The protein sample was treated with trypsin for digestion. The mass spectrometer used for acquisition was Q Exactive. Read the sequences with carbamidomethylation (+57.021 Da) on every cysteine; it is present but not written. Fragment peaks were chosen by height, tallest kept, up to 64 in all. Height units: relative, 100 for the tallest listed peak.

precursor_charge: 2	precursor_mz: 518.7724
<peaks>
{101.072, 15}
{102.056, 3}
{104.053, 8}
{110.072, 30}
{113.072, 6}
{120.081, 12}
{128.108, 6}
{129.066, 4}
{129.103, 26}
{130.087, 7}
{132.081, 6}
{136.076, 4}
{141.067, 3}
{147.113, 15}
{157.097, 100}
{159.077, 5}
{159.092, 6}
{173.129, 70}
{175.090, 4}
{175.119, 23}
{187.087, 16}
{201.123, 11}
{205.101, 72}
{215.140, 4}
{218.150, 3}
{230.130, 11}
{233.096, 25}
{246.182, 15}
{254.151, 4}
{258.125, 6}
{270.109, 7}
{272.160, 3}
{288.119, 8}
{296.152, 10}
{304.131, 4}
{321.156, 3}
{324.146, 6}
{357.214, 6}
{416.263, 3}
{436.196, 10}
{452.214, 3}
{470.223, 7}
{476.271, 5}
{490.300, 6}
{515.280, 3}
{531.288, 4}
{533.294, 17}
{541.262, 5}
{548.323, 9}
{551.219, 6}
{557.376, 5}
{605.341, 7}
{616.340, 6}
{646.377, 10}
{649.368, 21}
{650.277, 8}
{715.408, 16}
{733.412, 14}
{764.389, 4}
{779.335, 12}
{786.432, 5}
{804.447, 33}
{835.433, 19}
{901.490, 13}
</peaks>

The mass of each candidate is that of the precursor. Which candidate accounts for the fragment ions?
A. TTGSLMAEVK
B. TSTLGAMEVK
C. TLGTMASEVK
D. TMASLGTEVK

Candidate D, TMASLGTEVK.

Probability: 0.99
Explained peaks: 102.056 imm. E; 104.053 imm. M; 129.103 y1-H2O; 130.087 y1-NH3; 147.113 y1; 205.101 a2; 233.096 b2; 246.182 y2; 254.151 internal ASL-H2O; 270.109 internal GTE-H2O; 272.160 internal ASL; 288.119 internal GTE; 304.131 b3; 357.214 y3-H2O; 476.271 y4; 515.280 y5-H2O; 533.294 y5; 646.377 y6; 733.412 y7; 786.432 y8-H2O; 804.447 y8